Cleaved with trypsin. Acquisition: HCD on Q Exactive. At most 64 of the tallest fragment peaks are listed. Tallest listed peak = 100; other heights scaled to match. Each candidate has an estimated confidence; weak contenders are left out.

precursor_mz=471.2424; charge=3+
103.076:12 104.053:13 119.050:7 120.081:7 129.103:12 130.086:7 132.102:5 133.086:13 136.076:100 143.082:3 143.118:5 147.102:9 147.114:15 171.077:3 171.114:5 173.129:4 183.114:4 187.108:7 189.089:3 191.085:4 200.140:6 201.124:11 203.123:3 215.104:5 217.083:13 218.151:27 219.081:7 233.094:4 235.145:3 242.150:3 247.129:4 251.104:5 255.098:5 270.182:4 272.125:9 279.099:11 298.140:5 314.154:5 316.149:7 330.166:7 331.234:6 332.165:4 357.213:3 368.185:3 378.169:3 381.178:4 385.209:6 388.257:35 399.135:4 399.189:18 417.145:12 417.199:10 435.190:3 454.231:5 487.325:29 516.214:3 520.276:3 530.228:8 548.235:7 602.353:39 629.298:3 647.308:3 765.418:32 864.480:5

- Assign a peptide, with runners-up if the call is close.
  TDLSMVYDVGLAK
Estimated confidence: firm
Lower-ranked matches: none in contention

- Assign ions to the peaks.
  136.076  Y immonium
602.353  y6
388.257  y4
765.418  y7
487.325  y5
218.151  y2
399.189  b4-H2O
147.114  y1
217.083  b2
104.053  M immonium
129.103  y1-H2O
279.099  int YD
201.124  y2-NH3
417.199  b4
272.125  int DVG
530.228  b5-H2O
219.081  int SM
330.166  b3
548.235  b5
130.086  y1-NH3
316.149  int DLS
187.108  int DV-CO
331.234  y3
385.209  int DVGL
200.140  y2-H2O
143.118  int GL-CO
298.140  int DLS-H2O
215.104  int DV
314.154  int LSM-H2O
864.480  y8
251.104  int YD-CO
171.114  int GL
270.182  int VGL
332.165  int LSM
191.085  int SM-CO
189.089  a2
629.298  b6-H2O
378.169  int VYD
647.308  b6
435.190  int YDVG
242.150  int GLA

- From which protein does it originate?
  Glucan endo-1,3-beta-glucosidase 7 (At4g34480, Q9M069, Arabidopsis thaliana), residues 335 to 347; the same sequence is also encoded elsewhere (other genes: 4).

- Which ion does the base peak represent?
  The peak at m/z 136.076 belongs to Y immonium, i.e. the immonium ion of tyrosine.